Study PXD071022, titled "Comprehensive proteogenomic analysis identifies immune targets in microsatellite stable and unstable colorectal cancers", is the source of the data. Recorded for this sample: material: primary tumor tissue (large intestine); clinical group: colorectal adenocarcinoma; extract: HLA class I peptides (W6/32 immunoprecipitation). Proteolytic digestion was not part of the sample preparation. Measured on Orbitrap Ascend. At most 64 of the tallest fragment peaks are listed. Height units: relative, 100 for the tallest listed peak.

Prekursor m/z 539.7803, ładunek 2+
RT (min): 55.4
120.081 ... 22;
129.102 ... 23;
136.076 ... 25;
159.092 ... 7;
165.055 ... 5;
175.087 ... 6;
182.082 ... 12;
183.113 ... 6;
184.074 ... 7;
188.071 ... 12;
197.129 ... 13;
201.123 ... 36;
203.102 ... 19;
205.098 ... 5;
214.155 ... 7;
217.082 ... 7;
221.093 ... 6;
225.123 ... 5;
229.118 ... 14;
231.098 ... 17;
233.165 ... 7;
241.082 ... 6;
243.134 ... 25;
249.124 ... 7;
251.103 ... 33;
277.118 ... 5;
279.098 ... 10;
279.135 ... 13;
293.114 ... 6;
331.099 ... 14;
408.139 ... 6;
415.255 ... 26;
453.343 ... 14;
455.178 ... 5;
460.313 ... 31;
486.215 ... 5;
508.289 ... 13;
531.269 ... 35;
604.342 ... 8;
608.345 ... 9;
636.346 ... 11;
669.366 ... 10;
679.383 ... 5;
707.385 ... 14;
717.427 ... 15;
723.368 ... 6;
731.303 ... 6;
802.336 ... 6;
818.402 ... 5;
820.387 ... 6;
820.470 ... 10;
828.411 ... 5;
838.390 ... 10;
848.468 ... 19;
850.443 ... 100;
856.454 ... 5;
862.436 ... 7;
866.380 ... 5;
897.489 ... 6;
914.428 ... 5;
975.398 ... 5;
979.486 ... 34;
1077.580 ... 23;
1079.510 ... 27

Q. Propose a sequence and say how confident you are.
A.
#1 VEGNLRVEY	very high

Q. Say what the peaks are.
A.
| m/z | ion |
|---|---|
| 850.443 | y7+ |
| 201.123 | a2+ |
| 531.269 | prec-NH3++ |
| 979.486 | y8+ |
| 136.076 | immonium Y |
| 229.118 | b2+ |
| 182.082 | y1+ |
| 669.366 | b6+ |
| 293.114 | y2-H2O+ |
| 679.383 | y5+ |